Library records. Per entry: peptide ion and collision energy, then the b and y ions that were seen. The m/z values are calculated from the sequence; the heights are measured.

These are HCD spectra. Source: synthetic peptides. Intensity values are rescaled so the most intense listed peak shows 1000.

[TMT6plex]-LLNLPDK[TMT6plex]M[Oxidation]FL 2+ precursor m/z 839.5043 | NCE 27
279.170|30 <y2>
343.254|580 <b1>
456.338|540 <b2>
570.381|380 <b3>
626.905|230 <b7^2+>
683.465|1000 <b4>
700.423|310 <b8^2+>
773.957|550 <b9^2+>
783.464|940 <y4>
895.545|910 <b6>
995.543|730 <y6>
1108.627|150 <y7>
1222.670|290 <y8>
1335.754|220 <y9>

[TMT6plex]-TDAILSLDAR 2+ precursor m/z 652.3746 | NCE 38
175.119|130 <y1>
246.156|1000 <y2>
331.218|40 <b1>
361.183|10 <y3>
446.245|120 <b2>
517.282|80 <b3>
630.366|100 <b4>
674.383|10 <y6>
743.450|40 <b5>
830.482|30 <b6>
858.504|40 <y8>
973.531|10 <y9>
1058.593|70 <b8>

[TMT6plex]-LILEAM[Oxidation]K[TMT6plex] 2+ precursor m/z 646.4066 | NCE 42
343.254|1000 <b1>
376.276|340 <y1>
456.338|620 <b2>
523.311|20 <y2>
569.422|320 <b3>
594.348|40 <y3>
698.465|320 <b4>
723.391|20 <y4>
769.502|170 <b5>
836.475|10 <y5>
949.559|10 <y6>

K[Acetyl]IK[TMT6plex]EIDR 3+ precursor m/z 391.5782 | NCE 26
175.119|260 <y1>
284.197|30 <b2>
290.146|50 <y2>
321.231|100 <b3^2+>
403.230|60 <y3>
445.269|1000 <y5^2+>
501.811|200 <y6^2+>
532.273|100 <y4>

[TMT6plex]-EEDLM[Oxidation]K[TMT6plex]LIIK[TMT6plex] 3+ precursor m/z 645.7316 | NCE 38
359.213|210 <b1>
376.276|580 <y1>
488.255|160 <b2>
489.360|520 <y2>
536.897|210 <y5^2+>
602.444|370 <y3>
603.282|1000 <b3>
610.833|120 <b6^2+>
666.956|200 <y7^2+>
715.528|220 <y4>
716.366|120 <b4>
723.918|110 <b8^2+>
780.460|90 <b9^2+>
788.991|70 <y9^2+>
1559.912|60 <b9>

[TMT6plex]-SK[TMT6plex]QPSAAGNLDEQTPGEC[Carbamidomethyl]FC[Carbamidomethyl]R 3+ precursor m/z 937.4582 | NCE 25
401.763|90 <b3^2+>
463.186|70 <y7^2+>
513.710|40 <y8^2+>
529.324|80 <b6^2+>
564.843|100 <b7^2+>
593.353|60 <b8^2+>
642.249|70 <y4>
650.375|190 <b9^2+>
706.917|300 <b10^2+>
764.430|490 <b11^2+>
828.951|260 <b12^2+>
892.981|330 <b13^2+>
925.365|820 <y7>
943.505|1000 <b14^2+>
1026.413|180 <y8>
1085.063|150 <b17^2+>
1154.472|100 <y9>
1165.078|70 <b18^2+>
1283.514|200 <y10>
1398.541|110 <y11>

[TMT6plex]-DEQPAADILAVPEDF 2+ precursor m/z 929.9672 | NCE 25
166.086|20 <y1>
281.113|20 <y2>
410.156|20 <y3>
507.209|1000 <y4>
602.298|50 <b3>
606.277|100 <y5>
770.388|10 <b5>
841.425|30 <b6>
956.452|110 <b7>
1069.536|80 <b8>
1182.620|90 <b9>
1253.657|230 <b10>
1352.726|700 <b11>

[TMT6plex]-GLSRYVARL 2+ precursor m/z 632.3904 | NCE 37
287.192|61 <b1>
288.203|49 <y2>
359.240|24 <y3>
400.276|61 <b2>
403.740|24 <b5^2+>
453.274|37 <b6^2+>
458.309|49 <y4>
487.308|37 <b3>
488.793|73 <b7^2+>
489.298|61 <y8^2+>
566.843|1000 <b8^2+>
621.372|122 <y5>
643.409|61 <b4>
777.473|12 <y6>
905.541|37 <b6>
976.578|134 <b7>
977.589|110 <y8>